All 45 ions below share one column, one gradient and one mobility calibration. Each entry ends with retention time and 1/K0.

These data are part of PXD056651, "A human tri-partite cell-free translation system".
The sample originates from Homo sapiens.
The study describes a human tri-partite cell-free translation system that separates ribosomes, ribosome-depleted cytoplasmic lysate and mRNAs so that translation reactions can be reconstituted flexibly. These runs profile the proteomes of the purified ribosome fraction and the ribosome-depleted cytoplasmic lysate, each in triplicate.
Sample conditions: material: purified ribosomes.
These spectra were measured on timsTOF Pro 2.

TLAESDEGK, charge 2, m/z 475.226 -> 1/K0 0.797, RT 10.4 min
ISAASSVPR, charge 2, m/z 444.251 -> 1/K0 0.803, RT 32.0 min
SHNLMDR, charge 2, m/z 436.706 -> 1/K0 0.769, RT 11.8 min
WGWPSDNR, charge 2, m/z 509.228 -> 1/K0 0.775, RT 52.5 min
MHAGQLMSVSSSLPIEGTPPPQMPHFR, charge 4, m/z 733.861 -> 1/K0 0.982, RT 83.7 min
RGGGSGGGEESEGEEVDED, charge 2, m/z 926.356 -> 1/K0 1.035, RT 14.3 min
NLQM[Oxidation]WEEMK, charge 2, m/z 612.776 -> 1/K0 0.919, RT 52.2 min
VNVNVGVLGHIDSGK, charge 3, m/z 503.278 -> 1/K0 0.807, RT 61.9 min
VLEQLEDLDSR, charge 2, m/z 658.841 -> 1/K0 0.967, RT 63.1 min
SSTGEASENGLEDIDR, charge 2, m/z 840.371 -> 1/K0 1.036, RT 39.6 min
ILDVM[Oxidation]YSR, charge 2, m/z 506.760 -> 1/K0 0.847, RT 43.8 min
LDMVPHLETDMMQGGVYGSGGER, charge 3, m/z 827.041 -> 1/K0 0.932, RT 81.2 min
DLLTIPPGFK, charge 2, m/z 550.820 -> 1/K0 0.846, RT 88.8 min
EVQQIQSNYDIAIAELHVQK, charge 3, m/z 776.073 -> 1/K0 1.015, RT 76.7 min
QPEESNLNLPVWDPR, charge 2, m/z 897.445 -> 1/K0 1.069, RT 81.0 min
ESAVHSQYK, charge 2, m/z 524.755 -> 1/K0 0.854, RT 8.9 min
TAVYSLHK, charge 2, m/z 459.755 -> 1/K0 0.801, RT 20.0 min
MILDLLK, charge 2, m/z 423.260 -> 1/K0 0.779, RT 86.1 min
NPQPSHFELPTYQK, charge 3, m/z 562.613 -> 1/K0 0.852, RT 51.8 min
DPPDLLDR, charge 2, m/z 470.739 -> 1/K0 0.792, RT 51.1 min
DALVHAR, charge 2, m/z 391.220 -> 1/K0 0.761, RT 13.4 min
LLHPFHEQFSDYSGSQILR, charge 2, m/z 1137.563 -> 1/K0 1.224, RT 67.3 min
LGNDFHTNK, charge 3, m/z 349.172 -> 1/K0 0.668, RT 14.0 min
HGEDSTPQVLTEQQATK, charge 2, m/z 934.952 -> 1/K0 1.098, RT 31.5 min
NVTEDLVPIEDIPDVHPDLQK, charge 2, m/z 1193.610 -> 1/K0 1.244, RT 90.8 min
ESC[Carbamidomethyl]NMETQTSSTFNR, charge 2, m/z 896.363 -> 1/K0 1.068, RT 31.0 min
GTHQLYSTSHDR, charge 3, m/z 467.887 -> 1/K0 0.757, RT 9.8 min
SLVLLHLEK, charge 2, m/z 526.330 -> 1/K0 0.891, RT 61.2 min
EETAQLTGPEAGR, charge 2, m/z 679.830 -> 1/K0 0.935, RT 28.4 min
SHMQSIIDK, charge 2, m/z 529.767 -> 1/K0 0.859, RT 21.4 min
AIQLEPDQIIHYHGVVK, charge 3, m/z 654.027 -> 1/K0 0.896, RT 70.3 min
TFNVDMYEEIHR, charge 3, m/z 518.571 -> 1/K0 0.786, RT 63.0 min
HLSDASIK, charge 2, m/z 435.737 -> 1/K0 0.835, RT 12.6 min
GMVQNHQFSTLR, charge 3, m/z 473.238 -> 1/K0 0.784, RT 34.2 min
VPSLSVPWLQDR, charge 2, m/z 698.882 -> 1/K0 0.973, RT 92.6 min
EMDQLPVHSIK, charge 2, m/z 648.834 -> 1/K0 0.989, RT 46.4 min
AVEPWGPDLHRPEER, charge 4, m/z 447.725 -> 1/K0 0.751, RT 43.9 min
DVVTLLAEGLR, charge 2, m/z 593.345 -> 1/K0 0.902, RT 102.6 min
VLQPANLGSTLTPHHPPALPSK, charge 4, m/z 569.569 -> 1/K0 0.898, RT 63.2 min
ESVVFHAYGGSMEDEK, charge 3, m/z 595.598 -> 1/K0 0.849, RT 46.9 min
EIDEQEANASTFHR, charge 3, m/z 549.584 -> 1/K0 0.833, RT 29.2 min
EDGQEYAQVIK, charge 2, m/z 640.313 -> 1/K0 0.926, RT 41.4 min
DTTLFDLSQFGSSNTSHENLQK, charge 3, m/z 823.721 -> 1/K0 0.993, RT 81.9 min
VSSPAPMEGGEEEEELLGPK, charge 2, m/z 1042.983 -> 1/K0 1.163, RT 68.0 min
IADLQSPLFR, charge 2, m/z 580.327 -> 1/K0 0.876, RT 73.3 min